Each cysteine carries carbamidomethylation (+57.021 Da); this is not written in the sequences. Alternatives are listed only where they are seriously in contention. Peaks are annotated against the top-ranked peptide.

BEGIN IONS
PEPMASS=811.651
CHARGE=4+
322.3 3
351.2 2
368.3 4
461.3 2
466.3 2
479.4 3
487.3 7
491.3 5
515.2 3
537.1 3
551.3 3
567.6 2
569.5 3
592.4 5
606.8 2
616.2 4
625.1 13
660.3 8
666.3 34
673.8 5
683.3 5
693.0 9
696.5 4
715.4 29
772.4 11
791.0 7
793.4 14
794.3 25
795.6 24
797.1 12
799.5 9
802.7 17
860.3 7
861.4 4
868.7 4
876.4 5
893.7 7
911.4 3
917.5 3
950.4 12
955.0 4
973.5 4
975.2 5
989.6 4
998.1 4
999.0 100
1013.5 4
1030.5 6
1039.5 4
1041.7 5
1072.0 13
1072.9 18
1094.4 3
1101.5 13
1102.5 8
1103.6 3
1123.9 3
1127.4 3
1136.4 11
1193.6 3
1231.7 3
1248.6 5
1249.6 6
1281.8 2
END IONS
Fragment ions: 660.3 y6, 772.4 y14++, 950.4 y17++, 999.0 y18++, 666.3 y18+++, 1072.0 y19++, 1136.4 y20++, 795.6 y21+++, 860.3 b8, 973.5 b9, 1101.5 b10, 1248.6 b11, 794.3 b14++, 861.4 b8 isotope, 1102.5 b10 isotope
Putative peptide: ASTDNEELLQFPLELCSDSLPSHPFPPAK[+4.0251] (0.90)
Mods: a SILAC label on K29
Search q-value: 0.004
From protein: C2 domain-containing protein 5 (C2CD5, Q86YS7)
Protein positions: 816-844
Species: Homo sapiens
Residues whose order the peaks leave open: A1-L8, L13-E14, C16-H23, P24-K29

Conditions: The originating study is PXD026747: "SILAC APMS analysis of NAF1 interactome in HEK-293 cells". The sample was sourced from Homo sapiens. Conditions of this sample: strain: Flp-In T-REx 293; material: cells; time: 3 h induction. The enzyme used for digestion was trypsin. The instrument used was LTQ Orbitrap Elite. Expect fragment mass errors of up to 0.5 m/z.